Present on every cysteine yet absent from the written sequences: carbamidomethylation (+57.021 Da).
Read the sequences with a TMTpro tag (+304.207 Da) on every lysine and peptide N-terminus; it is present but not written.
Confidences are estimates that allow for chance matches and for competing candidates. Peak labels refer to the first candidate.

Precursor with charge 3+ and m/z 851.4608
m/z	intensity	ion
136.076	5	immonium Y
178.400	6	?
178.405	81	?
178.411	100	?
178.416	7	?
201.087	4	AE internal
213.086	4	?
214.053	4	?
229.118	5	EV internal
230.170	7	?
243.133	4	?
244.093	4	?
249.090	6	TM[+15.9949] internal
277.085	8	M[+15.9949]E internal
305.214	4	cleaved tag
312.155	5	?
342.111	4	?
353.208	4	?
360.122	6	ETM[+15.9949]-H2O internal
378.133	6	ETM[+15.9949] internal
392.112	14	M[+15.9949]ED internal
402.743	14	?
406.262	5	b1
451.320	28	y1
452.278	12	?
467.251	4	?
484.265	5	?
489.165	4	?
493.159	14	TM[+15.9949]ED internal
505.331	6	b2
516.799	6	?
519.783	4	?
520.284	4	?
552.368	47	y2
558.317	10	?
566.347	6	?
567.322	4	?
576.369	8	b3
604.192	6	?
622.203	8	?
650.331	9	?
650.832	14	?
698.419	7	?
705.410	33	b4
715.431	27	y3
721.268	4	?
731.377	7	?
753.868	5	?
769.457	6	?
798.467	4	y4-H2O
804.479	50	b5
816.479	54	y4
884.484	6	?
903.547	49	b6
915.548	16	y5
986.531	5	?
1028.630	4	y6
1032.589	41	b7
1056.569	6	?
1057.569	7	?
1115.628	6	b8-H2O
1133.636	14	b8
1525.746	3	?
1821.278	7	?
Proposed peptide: TVAEVVETM[+15.9949]EDLVTYTK
Probability: 99%
Modifications: oxidation on M9 | Molecular formula: C100[13C]14H188N20[15N]4O38S | Theoretical neutral mass: 2551.3588 Da | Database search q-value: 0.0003 | Precursor neutral mass: 2551.361 Da | Peptide ends: one end was not made by the enzyme | Stretches of unproven order: M9-D11

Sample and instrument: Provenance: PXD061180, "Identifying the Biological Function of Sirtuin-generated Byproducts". Source species: Homo sapiens. HCT116 NP-40 lysates treated 30 min with 1 mM metabolite or water, heated 48-58 °C, soluble fraction pooled, SP3 trypsin/LysC digestion, TMTpro labelling, basic RP fractionation (12 fractions), nanoLC-MS/MS on Orbitrap Fusion Lumos, HCD MS2. Experimental condition: strain: HCT116; material: cell lysate; extract: soluble fraction after 48-58 °C heat gradient; multiplexed treatments: water control, O-acetyl-ADP-ribose, ADP-ribose, nicotinamide, NAD, AMP (1 mM each). Cleavage enzyme: trypsin. How were the spectra acquired? On Orbitrap Fusion Lumos, using HCD.